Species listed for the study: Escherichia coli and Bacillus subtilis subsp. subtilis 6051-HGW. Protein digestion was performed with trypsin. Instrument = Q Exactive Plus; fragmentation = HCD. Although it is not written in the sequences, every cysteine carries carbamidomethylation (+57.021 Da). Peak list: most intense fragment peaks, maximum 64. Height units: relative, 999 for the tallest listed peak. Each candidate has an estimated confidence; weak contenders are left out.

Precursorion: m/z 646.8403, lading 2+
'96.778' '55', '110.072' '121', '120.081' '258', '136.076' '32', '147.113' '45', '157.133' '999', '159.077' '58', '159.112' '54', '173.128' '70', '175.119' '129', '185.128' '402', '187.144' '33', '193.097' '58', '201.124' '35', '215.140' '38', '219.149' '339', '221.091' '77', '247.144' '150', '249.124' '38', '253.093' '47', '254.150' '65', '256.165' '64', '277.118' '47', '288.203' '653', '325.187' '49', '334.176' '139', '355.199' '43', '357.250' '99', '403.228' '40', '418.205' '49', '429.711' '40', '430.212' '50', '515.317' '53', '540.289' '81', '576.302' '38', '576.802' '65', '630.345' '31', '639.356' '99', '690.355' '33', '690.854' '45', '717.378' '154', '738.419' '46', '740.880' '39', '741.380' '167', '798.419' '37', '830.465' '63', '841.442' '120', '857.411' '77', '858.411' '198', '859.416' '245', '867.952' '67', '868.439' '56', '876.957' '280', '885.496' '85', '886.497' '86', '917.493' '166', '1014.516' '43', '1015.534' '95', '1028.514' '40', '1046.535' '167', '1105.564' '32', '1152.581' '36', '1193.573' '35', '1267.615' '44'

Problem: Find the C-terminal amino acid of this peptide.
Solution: It is lysine (K).

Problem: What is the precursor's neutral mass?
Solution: 1291.666 Da = 2 × (m/z − 1.00728).

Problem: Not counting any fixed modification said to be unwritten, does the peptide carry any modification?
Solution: Nope.

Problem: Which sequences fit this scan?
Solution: VFESLSDASPLK
Chance of being right: 99%
Competing matches: nothing close

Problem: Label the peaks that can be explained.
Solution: 219.15 a2, 120.08 Imm-F, 1046.54 y10, 917.49 y9, 717.38 y7, 247.14 b2, 357.25 y3, 830.47 y8, 515.32 y5, 147.11 y1, 576.30 b5, 630.35 y6
Further peaks fit a co-eluting peptide: AIASITLDHEFVVHDIR (3+, m/z 646.01): 175.12 y1, 185.13 b2, 256.17 b3, 288.20 y2, 403.23 y3, 540.29 y4, 639.36 y5, 885.50 y7